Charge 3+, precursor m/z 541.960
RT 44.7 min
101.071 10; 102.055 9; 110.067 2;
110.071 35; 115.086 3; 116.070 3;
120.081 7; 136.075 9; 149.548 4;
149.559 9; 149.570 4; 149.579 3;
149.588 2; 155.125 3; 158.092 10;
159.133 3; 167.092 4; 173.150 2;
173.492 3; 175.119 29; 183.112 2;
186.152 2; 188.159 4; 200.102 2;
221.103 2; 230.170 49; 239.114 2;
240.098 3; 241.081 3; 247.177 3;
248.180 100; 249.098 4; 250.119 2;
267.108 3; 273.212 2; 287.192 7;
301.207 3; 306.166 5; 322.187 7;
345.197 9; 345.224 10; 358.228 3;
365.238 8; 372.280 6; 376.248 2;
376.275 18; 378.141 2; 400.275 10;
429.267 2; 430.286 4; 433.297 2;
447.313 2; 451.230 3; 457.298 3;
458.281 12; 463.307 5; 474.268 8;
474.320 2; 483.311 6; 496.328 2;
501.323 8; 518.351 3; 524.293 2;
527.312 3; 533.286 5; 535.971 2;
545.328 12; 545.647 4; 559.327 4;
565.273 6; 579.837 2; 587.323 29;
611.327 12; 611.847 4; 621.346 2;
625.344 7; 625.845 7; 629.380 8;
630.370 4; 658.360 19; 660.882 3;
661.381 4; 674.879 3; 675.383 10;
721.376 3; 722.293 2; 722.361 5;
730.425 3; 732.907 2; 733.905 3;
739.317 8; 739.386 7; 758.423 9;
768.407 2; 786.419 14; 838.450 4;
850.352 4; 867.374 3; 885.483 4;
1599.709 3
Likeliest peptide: (+229.16)-DIEAQVQHEGLR
Estimated confidence: 0.99
Share of listed intensity explained: 42%; Order taken from the database: G10-L11
Matched peaks: 101.071 Q immonium | 102.055 E immonium | 110.071 H immonium | 158.092 y1-NH3+ | 175.119 y1+ | 230.170 whole tag | 306.166 y5++ | 345.197 b1+ | 345.224 y3+ | 430.286 a2+ | 458.281 b2+ | 474.268 y4+ | 559.327 a3+ | 587.323 b3+ | 611.327 y5+ | 630.370 a4+ | 658.360 b4+ | 721.376 y6-H2O+ | 722.361 y6-NH3+ | 739.386 y6+ | 758.423 a5+ | 768.407 b5-H2O+ | 786.419 b5+ | 838.450 y7+ | 885.483 b6+

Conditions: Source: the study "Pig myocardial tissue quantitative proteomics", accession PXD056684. The sample was taken from Sus scrofa domesticus. Experimental condition: strain: Large White; material: myocardial tissue. Enzymatic digestion was performed using trypsin. Tandem mass spectra were obtained on Orbitrap Fusion by means of HCD fragmentation.